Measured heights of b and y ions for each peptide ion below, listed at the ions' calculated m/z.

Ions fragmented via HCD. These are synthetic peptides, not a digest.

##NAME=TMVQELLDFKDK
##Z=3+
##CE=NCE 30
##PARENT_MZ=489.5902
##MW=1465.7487
[147.113,130] = y(1)+
[233.095,629] = b(2)+
[262.140,170] = y(2)+
[269.155,150] = y(4)++
[326.669,70] = y(5)++
[332.164,80] = b(3)+
[383.211,100] = y(6)++
[390.235,120] = y(3)+
[439.753,70] = y(7)++
[460.222,60] = b(4)+
[504.274,90] = y(8)++
[537.303,360] = y(4)+
[568.303,300] = y(9)++
[589.265,170] = b(5)+
[617.838,999] = y(10)++
[652.330,719] = y(5)+
[683.358,180] = y(11)++
[702.349,50] = b(6)+
[765.414,539] = y(6)+
[878.498,330] = y(7)+
[1007.541,669] = y(8)+
[1135.599,90] = y(9)+

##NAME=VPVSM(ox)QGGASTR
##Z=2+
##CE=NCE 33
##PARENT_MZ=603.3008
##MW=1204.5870
[175.119,30] = y(1)+
[197.128,380] = b(2)+
[276.167,20] = y(2)+
[296.197,70] = b(3)+
[363.199,30] = y(3)+
[383.229,30] = b(4)+
[412.190,20] = y(8)++
[434.236,20] = y(4)+
[455.706,40] = y(9)++
[491.257,40] = y(5)+
[505.240,20] = y(10)++
[530.264,20] = b(5)+
[548.279,200] = y(6)+
[553.767,999] = y(11)++
[658.323,20] = b(6)+
[676.337,160] = y(7)+
[823.373,70] = y(8)+
[910.405,380] = y(9)+
[1009.473,140] = y(10)+
[1106.526,40] = y(11)+

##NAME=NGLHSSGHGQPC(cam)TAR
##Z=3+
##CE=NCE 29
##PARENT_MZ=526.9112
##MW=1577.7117
[172.072,180] = b(2)+
[175.119,80] = y(1)+
[285.156,80] = b(3)+
[302.647,290] = y(5)++
[395.683,70] = b(8)++
[422.215,60] = b(4)+
[424.194,230] = b(9)++
[488.223,330] = b(10)++
[492.227,170] = y(9)++
[535.743,40] = y(10)++
[579.259,380] = y(11)++
[604.287,999] = y(5)+
[647.789,539] = y(12)++
[653.300,60] = b(7)+
[732.346,50] = y(6)+
[732.842,40] = y(14)++
[789.367,230] = y(7)+
[790.359,50] = b(8)+

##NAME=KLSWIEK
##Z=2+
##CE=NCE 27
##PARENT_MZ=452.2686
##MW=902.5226
[147.113,250] = y(1)+
[242.186,70] = b(2)+
[276.155,180] = y(2)+
[329.218,10] = b(3)+
[389.239,100] = y(3)+
[515.298,50] = b(4)+
[575.319,80] = y(4)+
[628.382,100] = b(5)+
[662.351,999] = y(5)+
[757.424,180] = b(6)+
[775.435,949] = y(6)+

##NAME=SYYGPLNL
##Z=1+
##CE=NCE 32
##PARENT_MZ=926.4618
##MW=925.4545
[246.145,709] = y(2)+
[251.103,270] = b(2)+
[359.229,110] = y(3)+
[414.166,110] = b(3)+
[456.282,999] = y(4)+
[471.187,160] = b(4)+
[513.303,549] = y(5)+
[676.366,270] = y(6)+
[681.324,100] = b(6)+
[795.367,50] = b(7)+

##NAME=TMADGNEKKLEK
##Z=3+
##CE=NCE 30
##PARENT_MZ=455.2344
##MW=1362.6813
[147.113,130] = y(1)+
[233.095,120] = b(2)+
[276.155,70] = y(2)+
[304.133,10] = b(3)+
[389.239,90] = y(3)+
[444.761,40] = y(7)++
[473.272,400] = y(8)++
[517.334,50] = y(4)+
[530.785,260] = y(9)++
[566.304,999] = y(10)++
[631.824,220] = y(11)++
[888.515,10] = y(7)+
[945.536,70] = y(8)+
[1060.563,40] = y(9)+
[1131.600,10] = y(10)+

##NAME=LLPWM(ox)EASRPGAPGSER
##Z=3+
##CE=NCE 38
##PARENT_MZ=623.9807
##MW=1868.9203
[175.119,488] = y(1)+
[227.175,186] = b(2)+
[273.138,93] = y(5)++
[385.693,46] = y(8)++
[448.215,46] = y(4)+
[463.744,93] = y(9)++
[507.260,186] = y(10)++
[542.778,604] = y(11)++
[545.268,302] = y(5)+
[607.300,999] = y(12)++
[616.305,46] = y(6)+
[673.326,93] = y(7)+
[680.817,999] = y(13)++
[770.379,859] = y(8)+
[773.857,558] = y(14)++
[822.383,349] = y(15)++